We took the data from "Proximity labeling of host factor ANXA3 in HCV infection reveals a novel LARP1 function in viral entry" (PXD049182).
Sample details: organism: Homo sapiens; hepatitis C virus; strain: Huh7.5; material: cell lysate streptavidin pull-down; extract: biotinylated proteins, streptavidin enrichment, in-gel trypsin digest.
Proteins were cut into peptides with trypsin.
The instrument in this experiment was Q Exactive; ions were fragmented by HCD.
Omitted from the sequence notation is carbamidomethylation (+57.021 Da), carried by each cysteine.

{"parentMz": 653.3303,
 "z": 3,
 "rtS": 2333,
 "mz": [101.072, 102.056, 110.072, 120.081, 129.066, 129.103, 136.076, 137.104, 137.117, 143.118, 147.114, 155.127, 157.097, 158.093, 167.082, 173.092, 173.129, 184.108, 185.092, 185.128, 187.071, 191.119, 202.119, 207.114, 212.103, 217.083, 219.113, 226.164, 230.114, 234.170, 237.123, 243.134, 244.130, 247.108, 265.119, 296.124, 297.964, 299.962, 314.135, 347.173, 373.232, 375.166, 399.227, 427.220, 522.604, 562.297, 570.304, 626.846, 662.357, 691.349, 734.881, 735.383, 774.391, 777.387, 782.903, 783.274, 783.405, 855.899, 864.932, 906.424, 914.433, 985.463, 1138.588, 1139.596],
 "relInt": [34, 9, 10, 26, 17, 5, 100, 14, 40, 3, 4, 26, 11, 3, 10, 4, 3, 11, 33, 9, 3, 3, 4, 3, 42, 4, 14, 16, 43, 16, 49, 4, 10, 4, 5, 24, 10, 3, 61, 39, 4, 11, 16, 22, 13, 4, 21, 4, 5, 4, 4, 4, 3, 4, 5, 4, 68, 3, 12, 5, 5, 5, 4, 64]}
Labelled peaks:
155.127 → y1
226.164 → y2
373.232 → y3
662.357 → y6
777.387 → y7
906.424 → y8
1139.596 → y10
570.304 → y10++
626.846 → y11++
734.881 → y13++
783.405 → y14++
864.932 → y15++
129.066 → b2
230.114 → b3
137.117 → y1-H2O
774.391 → y14-H2O++
212.103 → b3-H2O
375.166 → b4-H2O
101.072 → a2
202.119 → a3
157.097 → PS-CO internal
167.082 → PS-H2O internal
173.092 → AT internal
185.092 → PS internal
191.119 → FA-CO internal
217.083 → SE internal
219.113 → FA internal
234.170 → PK(+8) internal
237.123 → TY-CO internal
243.134 → EI internal
247.108 → TY-H2O internal
265.119 → TY internal
296.124 → PSE-H2O internal
314.135 → PSE internal
427.220 → PSEI internal
102.056 → E immonium
120.081 → F immonium
136.076 → Y immonium
735.383 → y13++ isotope
Possible sequences:
#1 GATYPSEIPK(+8)EDSTTFAK(+8)	very high, 99%
Calculated mass: 1956.9651 Da; Precursor mass error: +2.0 ppm; Explained intensity: 81%; Bonds covered: 12 of 17; From protein: LIM domain only protein 7 (LMO7, Q8WWI1); Measured neutral mass: 1956.969 Da; Stretches of unproven order: G1-A2, S6-E7, P9-K10, S13-T15